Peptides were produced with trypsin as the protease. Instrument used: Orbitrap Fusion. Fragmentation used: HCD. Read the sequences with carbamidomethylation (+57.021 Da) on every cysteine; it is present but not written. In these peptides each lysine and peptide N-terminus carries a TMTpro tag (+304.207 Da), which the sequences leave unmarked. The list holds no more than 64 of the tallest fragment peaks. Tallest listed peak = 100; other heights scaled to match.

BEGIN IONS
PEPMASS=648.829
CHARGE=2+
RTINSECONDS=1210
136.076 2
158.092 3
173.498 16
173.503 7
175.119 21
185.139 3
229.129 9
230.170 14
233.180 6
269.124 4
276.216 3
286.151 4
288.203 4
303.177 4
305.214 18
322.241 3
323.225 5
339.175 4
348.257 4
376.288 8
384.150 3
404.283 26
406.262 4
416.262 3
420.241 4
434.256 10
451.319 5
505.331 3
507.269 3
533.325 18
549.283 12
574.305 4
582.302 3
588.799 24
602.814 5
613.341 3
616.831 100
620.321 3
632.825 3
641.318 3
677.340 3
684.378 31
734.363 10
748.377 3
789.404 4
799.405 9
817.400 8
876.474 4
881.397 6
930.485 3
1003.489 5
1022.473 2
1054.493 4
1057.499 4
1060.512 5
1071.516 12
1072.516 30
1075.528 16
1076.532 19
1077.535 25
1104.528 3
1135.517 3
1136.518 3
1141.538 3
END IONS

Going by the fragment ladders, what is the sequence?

For the precursor at m/z 648.829 in charge state 2+, the neutral mass is 1295.643 Da.

With water plus a proton (19.018) as the starting point, the y ladder from the C-terminus reads:
y1 175.119: +156.101 = R
y2 303.177: +128.058 = Q
y3 416.262: +113.085 = L/I
y ion 748.377: +332.115 = a gap, not read here
Mass difference, last y ion to MH+: 548.27 = a gap that may be D + E, after taking off the terminal +304.21 (this step gives no order)

b ions read from the N-terminal end; the starting point is a proton (1.007):
b1 434.256: +433.249 = E with the terminal +304.21
b2 549.283: +115.027 = D
b3 620.321: +71.038 = A
b4 677.340: +57.019 = G
b5 734.363: +57.023 = G
b6 881.397: +147.034 = M(+15.99)
Remaining mass between the last b ion and MH+ - H2O: 397.24 = a gap, not read here

Match = EDAGGM(ox)IQR, mass (calc.) = 1295.646 Da. Note that the steps do not separate L from I.

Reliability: 0.99
Fragment ions: 158.092: y1-NH3, 175.119: y1, 286.151: y2-NH3, 303.177: y2, 305.214: tag ion, 339.175: y6++, 406.262: a1, 416.262: y3, 434.256: b1, 549.283: b2, 613.341: y6-CH4SO, 616.831: parent-CH4SO++, 620.321: b3, 677.340: b4, 684.378: y7-CH4SO, 734.363: b5, 748.377: y7, 799.405: y8-CH4SO, 817.400: b6-CH4SO, 881.397: b6, 930.485: b7-CH4SO, 1104.528: b8-H2O